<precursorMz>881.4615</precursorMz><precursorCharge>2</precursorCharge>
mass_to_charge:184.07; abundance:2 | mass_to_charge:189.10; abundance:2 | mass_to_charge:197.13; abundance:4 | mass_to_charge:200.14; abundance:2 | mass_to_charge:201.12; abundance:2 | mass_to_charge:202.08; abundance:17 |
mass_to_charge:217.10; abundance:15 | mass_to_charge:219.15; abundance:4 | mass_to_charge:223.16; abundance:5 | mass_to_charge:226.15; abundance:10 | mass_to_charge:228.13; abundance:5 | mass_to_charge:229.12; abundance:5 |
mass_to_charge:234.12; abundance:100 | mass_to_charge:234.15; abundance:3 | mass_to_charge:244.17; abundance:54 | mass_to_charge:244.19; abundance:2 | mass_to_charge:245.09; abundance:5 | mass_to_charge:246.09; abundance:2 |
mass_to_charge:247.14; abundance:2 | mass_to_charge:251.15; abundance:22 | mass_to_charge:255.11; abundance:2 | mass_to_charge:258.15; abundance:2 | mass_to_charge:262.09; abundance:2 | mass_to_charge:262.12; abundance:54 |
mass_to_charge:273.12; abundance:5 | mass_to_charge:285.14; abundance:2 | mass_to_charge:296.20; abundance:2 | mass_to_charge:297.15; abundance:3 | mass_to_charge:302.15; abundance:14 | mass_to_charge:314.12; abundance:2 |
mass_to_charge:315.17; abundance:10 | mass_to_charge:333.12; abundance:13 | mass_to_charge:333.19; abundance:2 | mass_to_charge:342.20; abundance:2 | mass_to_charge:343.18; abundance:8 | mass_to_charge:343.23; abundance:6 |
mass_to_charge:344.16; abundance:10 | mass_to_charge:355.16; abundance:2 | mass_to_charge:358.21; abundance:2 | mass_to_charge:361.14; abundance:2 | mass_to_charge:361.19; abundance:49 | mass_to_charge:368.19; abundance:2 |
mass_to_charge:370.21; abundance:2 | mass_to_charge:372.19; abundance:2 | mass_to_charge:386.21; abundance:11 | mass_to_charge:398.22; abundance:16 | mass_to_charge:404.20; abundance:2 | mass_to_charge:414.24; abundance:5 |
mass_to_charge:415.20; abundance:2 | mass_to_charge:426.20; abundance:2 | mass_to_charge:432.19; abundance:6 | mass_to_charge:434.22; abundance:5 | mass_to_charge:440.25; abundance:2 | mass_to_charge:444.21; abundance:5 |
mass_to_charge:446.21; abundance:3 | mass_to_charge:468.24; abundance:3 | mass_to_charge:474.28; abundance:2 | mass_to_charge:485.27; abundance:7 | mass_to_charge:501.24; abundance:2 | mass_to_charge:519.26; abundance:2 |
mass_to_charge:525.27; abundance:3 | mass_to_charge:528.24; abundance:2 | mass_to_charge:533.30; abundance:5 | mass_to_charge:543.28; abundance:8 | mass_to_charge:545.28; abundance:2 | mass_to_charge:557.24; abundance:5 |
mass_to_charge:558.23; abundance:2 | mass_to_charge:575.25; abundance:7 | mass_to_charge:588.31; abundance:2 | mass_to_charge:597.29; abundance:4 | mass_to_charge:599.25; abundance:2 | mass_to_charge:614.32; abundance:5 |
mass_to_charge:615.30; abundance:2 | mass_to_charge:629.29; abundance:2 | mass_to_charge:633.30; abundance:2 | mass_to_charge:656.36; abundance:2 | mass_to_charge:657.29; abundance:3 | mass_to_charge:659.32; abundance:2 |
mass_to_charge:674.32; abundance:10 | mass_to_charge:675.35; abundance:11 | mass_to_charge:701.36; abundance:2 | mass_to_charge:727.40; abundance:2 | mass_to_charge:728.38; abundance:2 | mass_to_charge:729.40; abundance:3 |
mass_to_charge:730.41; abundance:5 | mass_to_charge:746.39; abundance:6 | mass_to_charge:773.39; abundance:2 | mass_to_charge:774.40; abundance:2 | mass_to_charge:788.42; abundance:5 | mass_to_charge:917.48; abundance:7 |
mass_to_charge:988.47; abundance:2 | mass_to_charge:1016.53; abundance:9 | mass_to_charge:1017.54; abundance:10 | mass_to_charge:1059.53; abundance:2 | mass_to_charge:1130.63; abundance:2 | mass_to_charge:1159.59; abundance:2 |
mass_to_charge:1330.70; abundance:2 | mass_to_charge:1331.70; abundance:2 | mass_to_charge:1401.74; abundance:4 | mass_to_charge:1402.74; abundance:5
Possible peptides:
#1 NFVASNIVEISNMVPK - 99%
Modified residues: none
Molecular formula: C78H128N20O24S
Theoretical neutral mass: 1760.9131 Da
Error: -2.6 ppm
Share of listed intensity explained: 69%
Bond coverage: 11 of 15
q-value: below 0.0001
Protein match: Enkurin domain-containing protein (LMXM_20_0270, E9AUG8)
Position in protein: 204-219
Organism: Leishmania mexicana
Observed mass: 1760.908 Da
Stretches of unproven order: N1-F2, E9-I10, N12-M13, P15-K16
Annotated peaks: internal-SN-H2O = 184.07, internal-VP = 197.13, internal-NI-CO = 200.14, internal-IS = 201.12, internal-SN = 202.08, internal-FV-CO = 219.15, y_2-H2O = 226.15, internal-NI = 228.13, internal-VE = 229.12, a_2 = 234.12, y_2 = 244.17, b_2-NH3 = 245.09, internal-NM = 246.09, internal-FV = 247.14, internal-ASN-H2O = 255.11, internal-VAS = 258.15, b_2 = 262.12, internal-ASN = 273.12, internal-SNI-H2O = 297.15, internal-SNI = 315.17, internal-SNM = 333.12, a_3 = 333.19, internal-IVE = 342.20, b_3-H2O = 343.18, y_3 = 343.23, b_3-NH3 = 344.16, b_3 = 361.19, internal-VASN = 372.19, internal-ASNI = 386.21, internal-SNIV = 414.24, b_4-NH3 = 415.20, internal-SNMV = 432.19, internal-ISNM = 446.21, b_5-H2O = 501.24, b_5 = 519.26, y_5 = 588.31, b_6 = 633.30, y_6 = 675.35, b_7-H2O = 728.38, b_7 = 746.39, y_8 = 917.48, y_9 = 1016.53, y_9 13C = 1017.54, y_12 = 1330.70, y_12 13C = 1331.70, y_13 = 1401.74, y_13 13C = 1402.74

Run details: The sample was prepared from Leishmania mexicana MHOM/GT/2001/U1103. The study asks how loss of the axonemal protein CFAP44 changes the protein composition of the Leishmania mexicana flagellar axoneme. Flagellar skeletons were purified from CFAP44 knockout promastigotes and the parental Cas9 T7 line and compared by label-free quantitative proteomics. Recorded for this sample: strain: MHOM/GT/2001/U1103 Cas9 T7; material: flagellar skeletons (axonemes) of promastigotes; genotype: parental (Cas9 T7); extract: detergent- and salt-insoluble flagellar skeleton fraction. Proteins were digested with trypsin. Fragmentation was carried out by HCD, with Q Exactive as the instrument.